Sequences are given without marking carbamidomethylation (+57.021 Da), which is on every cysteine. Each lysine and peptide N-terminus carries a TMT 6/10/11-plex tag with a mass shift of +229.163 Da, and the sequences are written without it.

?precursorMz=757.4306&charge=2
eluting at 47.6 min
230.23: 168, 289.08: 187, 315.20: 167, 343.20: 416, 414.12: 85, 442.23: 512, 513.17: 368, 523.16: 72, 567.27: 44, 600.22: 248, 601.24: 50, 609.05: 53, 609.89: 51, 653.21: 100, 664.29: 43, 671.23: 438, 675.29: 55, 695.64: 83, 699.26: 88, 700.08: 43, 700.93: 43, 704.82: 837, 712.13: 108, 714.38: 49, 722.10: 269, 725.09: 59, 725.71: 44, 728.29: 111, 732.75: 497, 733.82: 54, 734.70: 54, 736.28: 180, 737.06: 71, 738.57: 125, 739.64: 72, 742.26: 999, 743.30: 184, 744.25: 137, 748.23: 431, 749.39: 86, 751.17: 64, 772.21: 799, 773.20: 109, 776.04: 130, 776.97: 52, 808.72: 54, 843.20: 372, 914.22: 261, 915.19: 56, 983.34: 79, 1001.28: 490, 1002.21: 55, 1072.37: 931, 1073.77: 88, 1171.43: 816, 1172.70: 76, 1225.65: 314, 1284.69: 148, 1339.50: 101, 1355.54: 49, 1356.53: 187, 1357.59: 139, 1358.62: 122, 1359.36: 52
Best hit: LVASAAPGSLEGGR 99%
Chemical formula: C62[13C]4H113N18[15N]O21; Monoisotopic mass: 1512.8463 Da; Precursor mass error: +0.2 ppm; Explained intensity: 65%; Backbone bonds with an ion: 9 of 13; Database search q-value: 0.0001; Protein match: Synapse differentiation-inducing gene protein 1 (Syndig1, A2ANU3); Observed mass: 1512.847 Da
What each peak is: 289.08 y3, 315.20 a1, 343.20 b1, 414.12 a2, 442.23 b2, 513.17 b3, 600.22 b4, 601.24 b4 isotope, 653.21 b5-H2O, 671.23 b5, 675.29 y7, 714.38 a6, 742.26 b6, 743.30 b6 isotope, 748.23 p-H2O++, 772.21 y8, 773.20 y8 isotope, 843.20 y9, 914.22 y10, 915.19 y10 isotope, 1001.28 y11, 1002.21 y11 isotope, 1072.37 y12, 1171.43 y13, 1225.65 b11, 1339.50 b13

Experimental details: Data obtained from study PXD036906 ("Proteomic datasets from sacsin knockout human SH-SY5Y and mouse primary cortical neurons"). The biological source of the sample is Mus musculus. For digestion, trypsin was used. The data were collected using CID fragmentation. Fragments were measured at unit resolution, so match them within 0.5 m/z.